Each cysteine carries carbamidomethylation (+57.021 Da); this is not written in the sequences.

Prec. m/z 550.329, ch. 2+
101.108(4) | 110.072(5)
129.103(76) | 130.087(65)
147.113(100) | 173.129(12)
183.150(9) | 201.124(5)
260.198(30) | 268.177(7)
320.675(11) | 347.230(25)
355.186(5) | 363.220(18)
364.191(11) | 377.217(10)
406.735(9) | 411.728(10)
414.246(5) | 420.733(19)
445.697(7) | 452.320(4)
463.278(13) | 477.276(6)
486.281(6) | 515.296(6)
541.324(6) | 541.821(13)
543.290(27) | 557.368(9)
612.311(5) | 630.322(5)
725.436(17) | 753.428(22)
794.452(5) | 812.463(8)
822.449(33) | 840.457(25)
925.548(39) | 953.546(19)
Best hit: KREEPLSLK
Estimated confidence: strong
Explained intensity: 87%
Marked peaks:
101.108(4) a1 | 110.072(5) n/a
129.103(76) y1-H2O | 130.087(65) y1-NH3
147.113(100) y1 | 173.129(12) internal LS-CO
183.150(9) n/a | 201.124(5) internal LS
260.198(30) y2 | 268.177(7) b2-NH3
320.675(11) b5 2+ | 347.230(25) y3
355.186(5) n/a | 363.220(18) n/a
364.191(11) n/a | 377.217(10) b6 2+
406.735(9) n/a | 411.728(10) b7-H2O 2+
414.246(5) b3 | 420.733(19) b7 2+
445.697(7) n/a | 452.320(4) n/a
463.278(13) n/a | 477.276(6) b8 2+
486.281(6) y8 2+ | 515.296(6) a4
541.324(6) p-H2O 2+ | 541.821(13) p-NH3 2+
543.290(27) b4 | 557.368(9) y5
612.311(5) n/a | 630.322(5) n/a
725.436(17) a6 | 753.428(22) b6
794.452(5) n/a | 812.463(8) a7
822.449(33) b7-H2O | 840.457(25) b7
925.548(39) a8 | 953.546(19) b8

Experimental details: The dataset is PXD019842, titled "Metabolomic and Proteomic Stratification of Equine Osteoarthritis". Sample origin: Equus caballus. Conditions of this sample: material: synovial fluid; extract: ProteoMiner depleted. Enzyme: trypsin. Measurements were performed with Q Exactive as the instrument.